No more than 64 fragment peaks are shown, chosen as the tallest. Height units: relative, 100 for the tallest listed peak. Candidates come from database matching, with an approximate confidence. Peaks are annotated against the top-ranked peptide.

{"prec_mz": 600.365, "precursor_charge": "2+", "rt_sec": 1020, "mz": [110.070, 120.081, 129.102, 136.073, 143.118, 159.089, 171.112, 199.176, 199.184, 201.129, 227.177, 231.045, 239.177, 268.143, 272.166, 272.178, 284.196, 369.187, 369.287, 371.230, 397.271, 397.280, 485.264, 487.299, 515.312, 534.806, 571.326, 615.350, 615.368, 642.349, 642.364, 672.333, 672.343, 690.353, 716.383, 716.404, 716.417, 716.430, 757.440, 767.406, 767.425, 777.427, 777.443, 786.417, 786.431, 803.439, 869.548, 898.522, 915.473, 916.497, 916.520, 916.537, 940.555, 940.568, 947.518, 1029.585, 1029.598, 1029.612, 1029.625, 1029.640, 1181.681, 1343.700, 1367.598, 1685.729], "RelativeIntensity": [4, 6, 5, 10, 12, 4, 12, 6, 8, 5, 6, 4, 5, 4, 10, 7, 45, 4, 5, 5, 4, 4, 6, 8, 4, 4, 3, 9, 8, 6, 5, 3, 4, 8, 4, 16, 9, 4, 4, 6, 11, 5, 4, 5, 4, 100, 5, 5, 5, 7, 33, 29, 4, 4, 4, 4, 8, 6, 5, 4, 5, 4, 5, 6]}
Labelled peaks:
* 487.299 = y(4)
* 615.350 = y(5) +Q
* 716.404 = y(6) +T
* 803.439 = y(7) +S
* 916.520 = y(8) +I
* 1029.612 = y(9) +L
* 515.312 = y(9)++
* 171.112 = b(2) +GI
* 284.196 = b(3) +L
* 397.280 = b(4) +I
* 940.555 = b(9)
* 534.806 = b(10)++ +Q
* 786.417 = y(7)-NH3
* 898.522 = y(8)-H2O
* 143.118 = a(2)
* 369.287 = a(4)
* 199.184 = int IL-CO
* 227.177 = int IL
Ranking:
1) GILISTQRAQL | 99%
Formula: C52H94N16O16
Theoretical neutral mass: 1198.7034 Da
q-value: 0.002
From protein: Leukocyte antigen CD37 (CD37, P11049)
Observed mass: 1198.715 Da
Residues the ladder does not order: G1-I2, R8-A9

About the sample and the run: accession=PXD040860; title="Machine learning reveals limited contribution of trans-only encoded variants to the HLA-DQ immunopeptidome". The sample is from Homo sapiens. The experiment did not involve protease digestion of the sample. Instrument: TripleTOF 5600.